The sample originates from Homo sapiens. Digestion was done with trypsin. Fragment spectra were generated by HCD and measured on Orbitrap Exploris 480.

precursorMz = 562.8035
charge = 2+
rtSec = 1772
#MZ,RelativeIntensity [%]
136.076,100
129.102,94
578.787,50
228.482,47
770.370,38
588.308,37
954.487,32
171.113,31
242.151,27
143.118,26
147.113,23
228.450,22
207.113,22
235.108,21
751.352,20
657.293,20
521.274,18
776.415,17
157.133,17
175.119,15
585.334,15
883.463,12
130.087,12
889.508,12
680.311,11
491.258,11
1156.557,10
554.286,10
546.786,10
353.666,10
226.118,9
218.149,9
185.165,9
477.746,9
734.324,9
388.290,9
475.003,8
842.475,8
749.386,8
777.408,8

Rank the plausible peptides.
AVAILCNHQR
Confidence in the match: almost certain, 99%

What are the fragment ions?
  143.118 a2
  171.113 b2
  175.119 y1
  242.151 b3
  477.746 y8^2
  554.286 y4
  657.293 y5
  770.370 y6
  883.463 y7
  954.487 y8

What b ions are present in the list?
b2 and b3.